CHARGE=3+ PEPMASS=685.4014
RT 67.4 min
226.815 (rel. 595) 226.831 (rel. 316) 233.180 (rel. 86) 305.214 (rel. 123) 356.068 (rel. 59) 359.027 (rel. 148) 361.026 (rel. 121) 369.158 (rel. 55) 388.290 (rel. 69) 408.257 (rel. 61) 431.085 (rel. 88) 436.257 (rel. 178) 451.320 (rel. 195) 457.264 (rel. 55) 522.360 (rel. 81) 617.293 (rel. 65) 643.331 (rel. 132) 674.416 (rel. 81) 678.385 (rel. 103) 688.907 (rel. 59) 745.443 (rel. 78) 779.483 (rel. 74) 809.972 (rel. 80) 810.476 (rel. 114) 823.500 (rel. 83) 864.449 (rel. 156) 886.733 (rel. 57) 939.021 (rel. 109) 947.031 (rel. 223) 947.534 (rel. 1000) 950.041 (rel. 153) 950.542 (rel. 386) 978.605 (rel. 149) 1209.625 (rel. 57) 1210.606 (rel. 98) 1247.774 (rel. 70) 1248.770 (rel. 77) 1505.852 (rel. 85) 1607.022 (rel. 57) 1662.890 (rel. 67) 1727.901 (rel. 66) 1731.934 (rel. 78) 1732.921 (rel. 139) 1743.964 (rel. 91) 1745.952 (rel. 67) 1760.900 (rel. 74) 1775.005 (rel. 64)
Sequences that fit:
1. (tmtpro)-MIEEGLVTVNGK(tmtpro)R: good, 90%
Theoretical neutral mass: 2053.1851 Da; Precursor mass error: -1.3 ppm; Share of listed intensity explained: 20%; Backbone bonds with an ion: 6 of 12; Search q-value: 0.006; From protein: Putative pseudouridylate synthase (Bd3264, Q6MIA3); Location: 1-13; Protein's organism: Bdellovibrio bacteriovorus; Residues the ladder does not order: L6-V7, T8-R13
Peak assignments:
978.61 y6
1247.77 y9 +GLV
688.91 y10(2+) +E
1505.85 y11 +E
809.97 y12(2+) +I
436.26 b1 +(tmtpro)-M
678.39 b3 +IE
864.45 b5 +EG
408.26 a1
305.21 intact tag
810.48 y12(2+) iso1
1248.77 y9 iso1

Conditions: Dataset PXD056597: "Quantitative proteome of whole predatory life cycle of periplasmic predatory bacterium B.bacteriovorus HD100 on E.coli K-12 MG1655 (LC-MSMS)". Organism(s): Bdellovibrio bacteriovorus HD100. Digested with trypsin. Data acquired on Orbitrap Fusion Lumos.